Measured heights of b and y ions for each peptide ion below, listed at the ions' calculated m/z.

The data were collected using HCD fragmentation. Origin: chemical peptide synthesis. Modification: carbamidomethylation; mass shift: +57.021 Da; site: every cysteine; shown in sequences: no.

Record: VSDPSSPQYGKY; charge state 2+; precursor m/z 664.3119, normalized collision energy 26
182.081 / 0.05 [y1], 187.108 / 0.19 [b2], 302.135 / 0.22 [b3], 310.176 / 0.04 [y2], 367.198 / 0.19 [y3]
378.190 / 0.02 [y6^2+], 399.187 / 0.02 [b4], 486.219 / 0.03 [b5], 513.748 / 0.93 [y9^2+], 530.261 / 0.15 [y4]
571.262 / 0.32 [y10^2+], 573.251 / 0.10 [b6], 573.775 / 0.01 [b11^2+], 614.778 / 0.05 [y11^2+], 658.320 / 0.02 [y5]
755.372 / 0.43 [y6], 798.363 / 0.05 [b8], 842.404 / 0.17 [y7], 929.436 / 0.20 [y8], 961.426 / 0.10 [b9]
1018.448 / 0.03 [b10], 1026.489 / 1.00 [y9], 1141.516 / 0.34 [y10], 1146.543 / 0.02 [b11], 1228.548 / 0.24 [y11]

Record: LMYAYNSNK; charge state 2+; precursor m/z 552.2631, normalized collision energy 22
147.113 / 0.02 [y1], 245.132 / 0.33 [b2], 408.195 / 0.07 [b3], 430.201 / 0.15 [y7^2+], 462.231 / 0.02 [y4]
479.232 / 0.02 [b4], 495.721 / 0.03 [y8^2+], 625.294 / 0.13 [y5], 696.331 / 0.24 [y6], 859.394 / 1.00 [y7]
990.435 / 0.12 [y8]

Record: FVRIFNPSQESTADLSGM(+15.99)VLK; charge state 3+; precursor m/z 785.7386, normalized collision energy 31
147.113 / 0.25 [y1], 260.197 / 0.10 [y2], 403.245 / 0.07 [b3], 437.750 / 0.06 [b7^2+], 481.266 / 0.07 [b8^2+]
545.296 / 0.04 [b9^2+], 563.322 / 0.17 [y5], 609.817 / 0.06 [b10^2+], 650.354 / 0.21 [y6], 663.398 / 0.14 [b5]
763.438 / 0.14 [y7], 777.441 / 1.00 [b6], 878.465 / 0.29 [y8], 925.458 / 0.05 [b17^2+], 949.502 / 0.17 [y9]
961.525 / 0.24 [b8], 1050.550 / 0.15 [y10], 1137.582 / 0.14 [y11], 1218.627 / 0.09 [b10], 1266.625 / 0.10 [y12]
1394.683 / 0.06 [y13]

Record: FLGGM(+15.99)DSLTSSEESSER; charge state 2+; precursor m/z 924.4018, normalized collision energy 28
175.119 / 0.10 [y1], 261.160 / 0.15 [b2], 304.162 / 0.03 [y2], 318.181 / 0.07 [b3], 375.203 / 0.02 [b4]
391.194 / 0.10 [y3], 478.226 / 0.19 [y4], 522.238 / 0.08 [b5], 607.268 / 0.17 [y5], 637.265 / 0.13 [b6]
724.297 / 0.07 [b7], 736.311 / 0.15 [y6], 737.304 / 0.03 [y13^2+], 765.815 / 0.08 [y14^2+], 794.326 / 0.37 [y15^2+]
823.343 / 0.34 [y7], 837.381 / 0.12 [b8], 850.868 / 0.18 [y16^2+], 910.375 / 0.73 [y8], 938.429 / 0.06 [b9]
1011.423 / 1.00 [y9], 1124.507 / 0.34 [y10], 1211.539 / 0.33 [y11], 1326.566 / 0.26 [y12], 1370.578 / 0.02 [b13]
1473.601 / 0.03 [y13], 1530.622 / 0.02 [y14], 1587.644 / 0.18 [y15]

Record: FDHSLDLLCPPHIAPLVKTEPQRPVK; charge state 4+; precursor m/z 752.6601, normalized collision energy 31
147.113 / 0.15 [y1], 362.727 / 0.24 [y6^2+], 400.162 / 0.41 [b3], 477.772 / 0.11 [y8^2+], 487.194 / 0.21 [b4]
541.819 / 0.18 [y9^2+], 591.354 / 0.08 [y10^2+], 600.278 / 0.12 [b5], 636.379 / 0.32 [y17^3+], 685.368 / 0.07 [b18^3+]
689.723 / 0.16 [y18^3+], 696.422 / 0.11 [y12^2+], 715.305 / 0.18 [b6], 724.446 / 1.00 [y6], 727.417 / 0.09 [y19^3+]
731.941 / 0.12 [y13^2+], 765.112 / 0.06 [y20^3+], 773.380 / 0.10 [b13^2+], 803.454 / 0.12 [y21^3+], 808.898 / 0.14 [b14^2+]
828.389 / 0.31 [b7], 853.489 / 0.23 [y7], 857.012 / 0.11 [y15^2+], 870.160 / 0.08 [y23^3+], 905.539 / 0.15 [y16^2+]
913.967 / 0.12 [b16^2+], 941.473 / 0.30 [b8], 954.065 / 0.54 [y17^2+], 1034.080 / 0.14 [y18^2+], 1082.632 / 0.13 [y9]
1101.503 / 0.19 [b9], 1391.837 / 0.08 [y12]

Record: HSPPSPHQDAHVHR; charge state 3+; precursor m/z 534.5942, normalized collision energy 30
175.119 / 0.13 [y1], 225.098 / 0.63 [b2], 500.247 / 0.04 [y8^2+], 548.305 / 0.05 [y4], 548.773 / 0.05 [y9^2+]
619.342 / 0.06 [y5], 640.816 / 0.15 [y11^2+], 689.342 / 1.00 [y12^2+], 732.858 / 0.12 [y13^2+], 734.369 / 0.07 [y6]
862.428 / 0.08 [y7]

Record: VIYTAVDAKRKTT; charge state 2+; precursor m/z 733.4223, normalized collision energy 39
120.066 / 0.02 [y1], 213.160 / 1.00 [b2], 221.113 / 0.03 [y2], 349.208 / 0.07 [y3], 352.724 / 0.05 [y6^2+]
376.223 / 0.11 [b3], 410.238 / 0.08 [y7^2+], 459.772 / 0.11 [y8^2+], 477.271 / 0.06 [b4], 495.291 / 0.21 [y9^2+]
505.309 / 0.16 [y4], 545.814 / 0.22 [y10^2+], 548.308 / 0.02 [b5], 627.346 / 0.16 [y11^2+], 633.404 / 0.13 [y5]
683.888 / 0.04 [y12^2+], 704.441 / 0.96 [y6], 819.468 / 0.72 [y7], 918.537 / 0.56 [y8], 989.574 / 0.75 [y9]
1090.621 / 0.65 [y10], 1253.685 / 0.72 [y11], 1366.769 / 0.03 [y12]

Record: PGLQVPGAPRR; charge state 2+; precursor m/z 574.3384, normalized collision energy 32
155.081 / 0.18 [b2], 175.119 / 0.43 [y1], 268.166 / 0.22 [b3], 327.196 / 0.05 [y6^2+], 376.730 / 0.04 [y7^2+]
396.224 / 0.64 [b4], 428.273 / 0.06 [y3], 440.759 / 0.07 [y8^2+], 495.293 / 0.33 [b5], 497.301 / 0.19 [y9^2+]
525.812 / 0.10 [y10^2+], 556.331 / 0.07 [y5], 649.367 / 0.03 [b7], 653.384 / 1.00 [y6], 720.404 / 0.02 [b8]
752.453 / 0.16 [y7], 880.511 / 0.05 [y8], 973.558 / 0.14 [b10], 1050.617 / 0.03 [y10]

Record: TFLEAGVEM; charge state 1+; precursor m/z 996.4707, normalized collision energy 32
249.123 / 1.00 [b2], 279.101 / 0.17 [y2], 362.207 / 0.45 [b3], 378.169 / 0.06 [y3], 491.250 / 0.28 [b4]
506.228 / 0.23 [y5], 562.287 / 0.13 [b5], 619.309 / 0.33 [b6], 718.377 / 0.06 [b7]

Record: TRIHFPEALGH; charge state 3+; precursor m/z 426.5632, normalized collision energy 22
156.077 / 0.13 [y1], 213.098 / 0.06 [y2], 254.653 / 0.18 [b4^2+], 258.156 / 0.01 [b2], 312.161 / 1.00 [y6^2+]
326.182 / 0.03 [y3], 328.187 / 0.45 [b5^2+], 371.240 / 0.01 [b3], 376.714 / 0.02 [b6^2+], 385.695 / 0.19 [y7^2+]
397.219 / 0.09 [y4], 441.235 / 0.09 [b7^2+], 476.754 / 0.09 [b8^2+], 508.299 / 0.76 [b4], 510.767 / 0.01 [y9^2+]
526.262 / 0.09 [y5], 533.296 / 0.03 [b9^2+], 561.806 / 0.16 [b10^2+], 623.315 / 0.72 [y6], 655.367 / 0.47 [b5]
770.383 / 0.03 [y7], 881.463 / 0.01 [b7], 952.500 / 0.01 [b8]

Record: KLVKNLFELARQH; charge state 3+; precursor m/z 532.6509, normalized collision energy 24
156.077 / 0.33 [y1], 242.186 / 0.09 [b2], 312.682 / 0.20 [y5^2+], 341.255 / 0.18 [b3], 377.204 / 0.10 [y6^2+]
422.276 / 0.12 [b7^2+], 440.236 / 0.15 [y3], 450.738 / 0.11 [y7^2+], 469.350 / 0.05 [b4], 486.797 / 0.20 [b8^2+]
511.274 / 0.40 [y4], 543.340 / 0.15 [b9^2+], 564.301 / 0.13 [y9^2+], 578.858 / 0.03 [b10^2+], 624.358 / 0.43 [y5]
628.349 / 0.24 [y10^2+], 656.909 / 0.10 [b11^2+], 677.883 / 0.84 [y11^2+], 696.477 / 0.06 [b6], 720.938 / 0.56 [b12^2+]
734.425 / 1.00 [y12^2+], 753.400 / 0.40 [y6], 843.545 / 0.04 [b7], 900.469 / 0.09 [y7], 972.588 / 0.09 [b8]